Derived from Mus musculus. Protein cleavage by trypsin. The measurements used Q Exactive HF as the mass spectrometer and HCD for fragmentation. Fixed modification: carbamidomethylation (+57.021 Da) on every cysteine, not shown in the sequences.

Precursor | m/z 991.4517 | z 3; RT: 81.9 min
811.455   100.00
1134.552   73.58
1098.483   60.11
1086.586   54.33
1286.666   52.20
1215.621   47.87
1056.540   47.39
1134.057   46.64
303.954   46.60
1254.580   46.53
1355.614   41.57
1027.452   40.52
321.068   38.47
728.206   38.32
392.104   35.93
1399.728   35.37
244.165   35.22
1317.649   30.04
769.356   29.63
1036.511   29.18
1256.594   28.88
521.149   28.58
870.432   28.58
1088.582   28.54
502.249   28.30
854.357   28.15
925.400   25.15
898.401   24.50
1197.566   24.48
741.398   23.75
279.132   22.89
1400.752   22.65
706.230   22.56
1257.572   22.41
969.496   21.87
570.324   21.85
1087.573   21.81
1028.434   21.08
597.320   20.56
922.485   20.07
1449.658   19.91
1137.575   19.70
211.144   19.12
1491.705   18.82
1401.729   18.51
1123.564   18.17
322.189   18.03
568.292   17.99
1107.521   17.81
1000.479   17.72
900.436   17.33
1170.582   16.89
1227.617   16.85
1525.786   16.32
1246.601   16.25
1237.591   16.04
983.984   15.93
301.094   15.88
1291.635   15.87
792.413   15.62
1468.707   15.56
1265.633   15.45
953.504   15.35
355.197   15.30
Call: CHEAGWLATTEFTITGVAEEGDFQFR (very likely, 90%)
Formula: C132H190N34O43S; Error: -3.8 ppm; Share of listed intensity explained: 21%; Backbone bonds with an ion: 12 of 25; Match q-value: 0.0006; Taxon: Mus musculus; Measured neutral mass: 2971.333 Da
Ions assigned: y9 1098.48, y11 1254.58, y12 1355.61, y8 1027.45, y6 769.36, b7 854.36, b8 925.40, y7 898.40, y10 1197.57, y4 597.32, y2 322.19, y20-H2O++ 1107.52, y13 1468.71